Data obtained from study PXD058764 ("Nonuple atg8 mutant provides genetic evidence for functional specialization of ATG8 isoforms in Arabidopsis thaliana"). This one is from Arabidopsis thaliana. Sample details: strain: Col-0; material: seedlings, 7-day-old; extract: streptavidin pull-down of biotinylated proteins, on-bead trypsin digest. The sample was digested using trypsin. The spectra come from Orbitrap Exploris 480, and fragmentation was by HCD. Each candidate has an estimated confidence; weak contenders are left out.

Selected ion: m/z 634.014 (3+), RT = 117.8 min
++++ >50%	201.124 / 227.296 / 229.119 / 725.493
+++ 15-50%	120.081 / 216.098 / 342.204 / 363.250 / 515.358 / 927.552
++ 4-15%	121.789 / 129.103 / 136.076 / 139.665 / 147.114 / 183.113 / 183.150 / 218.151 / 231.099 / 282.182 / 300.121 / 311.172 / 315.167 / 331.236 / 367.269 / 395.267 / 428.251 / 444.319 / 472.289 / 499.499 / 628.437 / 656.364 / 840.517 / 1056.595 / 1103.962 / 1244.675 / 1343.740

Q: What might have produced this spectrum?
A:
  DLISQVSTESDPIALLAK: near certain

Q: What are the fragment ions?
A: y1 147.114, y2 218.151, y3 331.236, y4 444.319, y5 515.358, y6 628.437, y7 725.493, y7²⁺ 363.250, y8 840.517, y9 927.552, y10 1056.595, y12 1244.675, y13 1343.740, b2 229.119, b3 342.204, b6 656.364, y1-H2O 129.103, a2 201.124, internal SQ 216.098, internal TE 231.099, internal PIA 282.182, internal SDP 300.121, internal SQV 315.167, internal PIAL 395.267, internal ISQV 428.251

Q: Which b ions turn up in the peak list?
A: b2, b3 and b6.

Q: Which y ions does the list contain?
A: y1, y2, y3, y4, y5, y6, y7, y8, y9, y10, y12 and y13.

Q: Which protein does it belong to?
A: E3 UFM1-protein ligase 1 homolog (At3g46220, Q9LX73), residues 691 to 708; number of other genes with the same peptide: 3.

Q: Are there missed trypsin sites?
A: None present.